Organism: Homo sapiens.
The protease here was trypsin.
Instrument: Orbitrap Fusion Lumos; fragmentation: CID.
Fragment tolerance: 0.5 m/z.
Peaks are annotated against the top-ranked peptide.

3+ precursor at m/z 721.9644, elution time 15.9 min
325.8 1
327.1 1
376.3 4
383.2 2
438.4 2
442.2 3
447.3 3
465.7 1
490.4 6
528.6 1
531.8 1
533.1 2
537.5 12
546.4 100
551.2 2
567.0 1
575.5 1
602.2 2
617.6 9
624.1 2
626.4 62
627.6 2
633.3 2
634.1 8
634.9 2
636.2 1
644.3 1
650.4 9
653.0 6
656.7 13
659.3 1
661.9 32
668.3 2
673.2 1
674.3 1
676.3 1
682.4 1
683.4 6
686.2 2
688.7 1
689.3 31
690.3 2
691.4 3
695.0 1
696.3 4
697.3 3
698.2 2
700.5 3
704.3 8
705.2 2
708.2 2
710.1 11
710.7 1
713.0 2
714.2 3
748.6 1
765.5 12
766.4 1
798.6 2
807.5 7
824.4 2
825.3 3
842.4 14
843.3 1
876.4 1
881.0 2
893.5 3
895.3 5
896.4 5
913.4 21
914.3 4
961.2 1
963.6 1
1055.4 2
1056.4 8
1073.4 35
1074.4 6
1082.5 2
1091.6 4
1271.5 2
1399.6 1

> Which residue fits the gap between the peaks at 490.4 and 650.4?
The peaks are 160.0 apart, matching cysteine (C) with carbamidomethylation with residue mass 160.0.

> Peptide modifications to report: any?
Modified: yes (carbamidomethylation on C3, oxidation on M4, carbamidomethylation on C8, carbamidomethylation on C13 and a TMT 6/10/11-plex tag on K15).

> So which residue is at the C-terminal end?
The residue is lysine (K).

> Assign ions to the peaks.
376.3: y1, 490.4: y2, 650.4: y3, 765.5: y4, 893.5: y5, 447.3: y5++, 1091.6: y7, 546.4: y7++, 626.4: y8++, 661.9: y9++, 807.5: y11++, 551.2: b4, 714.2: b5, 842.4: b6, 913.4: b7, 1073.4: b8, 1271.5: b10, 700.5: b11++, 617.6: y8-H2O++, 653.0: y9-H2O++, 696.3: b5-H2O, 824.4: b6-H2O, 825.3: b6-NH3, 1055.4: b8-H2O, 1056.4: b8-NH3, 691.4: b11-H2O++, 537.5: b8++ or y7-H2O++, 766.4: y4 13C, 843.3: b6 13C, 914.3: b7 13C, 1074.4: b8 13C

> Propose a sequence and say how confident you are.
- ENC[Carbamidomethyl]M[Oxidation]YQAC[Carbamidomethyl]PTQDC[Carbamidomethyl]NK[TMT6plex] (very strong, 99%)

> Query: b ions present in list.
b4, b5, b6, b7, b8, b10 and b11.

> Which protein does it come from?
Replication protein A 70 kDa DNA-binding subunit (RPA1, P27694), residues 474 to 488.

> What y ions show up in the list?
y1, y2, y3, y4, y5, y7, y8, y9 and y11.